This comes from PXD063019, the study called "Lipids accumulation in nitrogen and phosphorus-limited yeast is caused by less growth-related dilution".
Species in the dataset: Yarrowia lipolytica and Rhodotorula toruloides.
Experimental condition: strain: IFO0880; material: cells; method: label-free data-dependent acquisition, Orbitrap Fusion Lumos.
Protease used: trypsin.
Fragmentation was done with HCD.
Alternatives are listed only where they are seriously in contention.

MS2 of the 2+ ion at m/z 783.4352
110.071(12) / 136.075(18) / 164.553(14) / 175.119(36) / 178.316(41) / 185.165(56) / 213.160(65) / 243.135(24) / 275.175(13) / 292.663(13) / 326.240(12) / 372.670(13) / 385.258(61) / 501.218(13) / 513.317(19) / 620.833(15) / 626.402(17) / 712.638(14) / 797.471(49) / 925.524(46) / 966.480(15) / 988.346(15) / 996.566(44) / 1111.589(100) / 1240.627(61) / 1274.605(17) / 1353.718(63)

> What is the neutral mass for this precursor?
Neutral mass: 1564.856 Da; formula: (m/z − 1.00728) × 2.

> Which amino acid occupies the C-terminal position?
Arginine, symbol R.

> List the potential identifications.
IVLEDAQGNIQPIR
Confidence in the match: near certain, 99%

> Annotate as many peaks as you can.
175.119 -> y1; 185.165 -> a2; 213.160 -> b2; 243.135 -> int. LE; 385.258 -> y3; 513.317 -> y4; 626.402 -> y5; 797.471 -> y7; 925.524 -> y8; 996.566 -> y9; 1111.589 -> y10; 1240.627 -> y11; 1353.718 -> y12

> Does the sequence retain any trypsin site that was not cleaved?
No.

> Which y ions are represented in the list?
y1, y3, y4, y5, y7, y8, y9, y10, y11 and y12.

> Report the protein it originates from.
Acetyl-CoA carboxylase (Rt10032_c06g2756, A0A511KED7, Rhodotorula toruloides), residues 1713 to 1726 (shared; other genes: 3).